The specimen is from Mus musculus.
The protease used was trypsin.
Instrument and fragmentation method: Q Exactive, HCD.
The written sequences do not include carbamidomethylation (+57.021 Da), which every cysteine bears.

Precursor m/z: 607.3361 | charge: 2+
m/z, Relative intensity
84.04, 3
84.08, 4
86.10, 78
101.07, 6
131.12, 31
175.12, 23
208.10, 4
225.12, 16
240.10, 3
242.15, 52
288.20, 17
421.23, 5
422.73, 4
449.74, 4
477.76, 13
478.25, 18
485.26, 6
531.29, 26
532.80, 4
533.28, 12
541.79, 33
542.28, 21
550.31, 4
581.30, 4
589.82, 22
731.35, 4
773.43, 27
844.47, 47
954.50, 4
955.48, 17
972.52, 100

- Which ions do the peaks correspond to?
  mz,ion
175.12,y1
288.20,y2
531.29,y4
773.43,y5
844.47,y6
422.73,y6++
972.52,y7
242.15,b2
954.50,y7-H2O
955.48,y7-NH3
477.76,y7-H2O++
478.25,y7-NH3++
541.79,y8-H2O++
542.28,y8-NH3++
225.12,b2-NH3
84.04,Imm-E-H2O
86.10,Imm-L/I
101.07,Imm-Q

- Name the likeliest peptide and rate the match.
  IQQAK(gg)NEIR
Match confidence: 99%

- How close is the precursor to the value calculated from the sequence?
  The theoretical value, m/z 607.3360, yields a relative error of +0.1 ppm.